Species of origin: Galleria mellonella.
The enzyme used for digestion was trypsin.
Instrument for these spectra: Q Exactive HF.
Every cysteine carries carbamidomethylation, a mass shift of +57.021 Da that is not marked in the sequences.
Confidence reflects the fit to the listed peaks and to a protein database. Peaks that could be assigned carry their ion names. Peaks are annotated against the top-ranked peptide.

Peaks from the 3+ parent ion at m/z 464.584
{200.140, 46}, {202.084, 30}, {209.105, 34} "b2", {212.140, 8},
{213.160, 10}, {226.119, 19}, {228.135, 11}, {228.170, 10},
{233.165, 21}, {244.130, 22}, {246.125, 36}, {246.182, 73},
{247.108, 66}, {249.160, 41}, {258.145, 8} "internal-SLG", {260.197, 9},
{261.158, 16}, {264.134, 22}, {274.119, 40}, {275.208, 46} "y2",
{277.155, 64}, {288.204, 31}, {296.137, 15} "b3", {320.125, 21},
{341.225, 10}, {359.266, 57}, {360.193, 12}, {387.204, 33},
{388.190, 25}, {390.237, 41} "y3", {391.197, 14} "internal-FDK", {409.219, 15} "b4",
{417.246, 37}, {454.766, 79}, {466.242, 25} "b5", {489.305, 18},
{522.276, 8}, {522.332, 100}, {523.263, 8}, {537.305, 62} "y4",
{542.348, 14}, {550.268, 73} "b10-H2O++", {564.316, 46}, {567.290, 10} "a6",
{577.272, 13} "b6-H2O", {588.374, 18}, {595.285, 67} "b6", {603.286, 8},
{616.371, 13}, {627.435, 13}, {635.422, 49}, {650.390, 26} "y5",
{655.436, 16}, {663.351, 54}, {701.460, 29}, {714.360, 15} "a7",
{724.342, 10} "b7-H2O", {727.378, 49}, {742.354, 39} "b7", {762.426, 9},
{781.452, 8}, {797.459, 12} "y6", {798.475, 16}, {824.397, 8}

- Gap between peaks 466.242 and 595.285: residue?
  Peak-to-peak difference 129.043; matches glutamate (E), residue mass 129.043.

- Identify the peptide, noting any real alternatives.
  {"HASLGEFIFDKK": "99%"}

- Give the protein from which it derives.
  Ferritin (LOC113510018, A0A6J1W8Q2), residues 194 to 205 (other genes whose proteins hold it: 1).

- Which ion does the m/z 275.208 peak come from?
  At m/z 275.208: y2, corresponding to the last 2 residues (KK), charge 1+.

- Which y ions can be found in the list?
  y2, y3, y4, y5 and y6.